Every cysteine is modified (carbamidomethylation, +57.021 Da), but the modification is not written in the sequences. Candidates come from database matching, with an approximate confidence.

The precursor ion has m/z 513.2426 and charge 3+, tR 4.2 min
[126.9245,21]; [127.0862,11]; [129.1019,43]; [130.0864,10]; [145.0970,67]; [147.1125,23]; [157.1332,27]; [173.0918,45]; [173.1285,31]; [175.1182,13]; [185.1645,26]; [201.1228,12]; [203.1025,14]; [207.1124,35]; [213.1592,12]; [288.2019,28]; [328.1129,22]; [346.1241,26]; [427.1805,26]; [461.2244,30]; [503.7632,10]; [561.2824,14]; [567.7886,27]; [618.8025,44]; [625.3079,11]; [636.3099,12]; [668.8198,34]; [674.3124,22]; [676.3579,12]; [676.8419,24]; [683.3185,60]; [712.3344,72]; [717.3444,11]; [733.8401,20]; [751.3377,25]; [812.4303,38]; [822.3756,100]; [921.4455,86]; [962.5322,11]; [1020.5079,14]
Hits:
  ATEDTVVADKNCSK - 0.99
Modifications: only the fixed ones
Elemental formula: C61H104N18O26S
Error: -2.0 ppm
Intensity explained: 60%
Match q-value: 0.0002
Protein match: Proteasome subunit beta (Psmb7, A0A2B4SMR1)
Measured neutral mass: 1536.706 Da
Order taken from the database: K10-S13
Assignments: 129.1019 is y1-H2O; 130.0864 is y1-NH3; 145.0970 is a2; 147.1125 is y1; 173.0918 is b2; 173.1285 is int(TV-CO); 201.1228 is int(TV); 328.1129 is int(TED-H2O); 346.1241 is int(TED); 461.2244 is y8^2; 561.2824 is y10^2; 618.8025 is y11^2; 636.3099 is y5; 674.3124 is y12-H2O^2; 683.3185 is y12^2; 733.8401 is y13^2; 751.3377 is y6; 822.3756 is y7; 921.4455 is y8; 1020.5079 is y9

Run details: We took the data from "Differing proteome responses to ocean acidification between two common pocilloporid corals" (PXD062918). Biological source: Stylophora pistillata. The sample: material: whole body tissue; treatment: seawater pCO2 ~940 ppm; time: 62 days; medium: seawater at 28 C; method: Q Exactive HF, label-free. enzyme=trypsin. Note that fragmentation was by HCD.